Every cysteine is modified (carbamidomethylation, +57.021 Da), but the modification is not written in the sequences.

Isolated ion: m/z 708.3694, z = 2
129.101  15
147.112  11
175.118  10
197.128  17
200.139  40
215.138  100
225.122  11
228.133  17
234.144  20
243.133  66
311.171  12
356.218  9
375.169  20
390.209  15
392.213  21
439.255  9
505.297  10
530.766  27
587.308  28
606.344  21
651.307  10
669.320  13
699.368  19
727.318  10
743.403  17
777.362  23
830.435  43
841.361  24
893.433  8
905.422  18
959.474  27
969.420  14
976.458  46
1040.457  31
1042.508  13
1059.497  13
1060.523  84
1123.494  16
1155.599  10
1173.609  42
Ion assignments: 147.11 [y1 +K], 234.14 [y2 +S], 392.21 [y4 +SA], 505.30 [y5 +I], 606.34 [y6 +T], 743.40 [y7 +H], 830.44 [y8 +S], 959.47 [y9 +E], 1060.52 [y10 +T], 530.77 [y10++], 1173.61 [y11 +I], 587.31 [y11++], 243.13 [b2 +EI], 356.22 [b3 +I], 129.10 [y1-H2O], 1042.51 [y10-H2O], 1155.60 [y11-H2O], 225.12 [b2-H2O], 439.26 [b4-H2O], 893.43 [b8-H2O], 215.14 [a2], 699.37 [p-H2O++]
Putative IDs: {"EIITESHTISASK": "99%"}
Modifications: none; Chemical formula: C60H102N16O23; Calculated mass: 1414.7304 Da; Precursor error: -4.3 ppm; Backbone bonds with an ion: 10 of 12; Observed mass: 1414.724 Da

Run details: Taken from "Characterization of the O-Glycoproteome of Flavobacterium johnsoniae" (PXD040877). The sample comes from Flavobacterium johnsoniae UW101. The peptides come from proteins digested with trypsin. Data were collected on Orbitrap Fusion Lumos.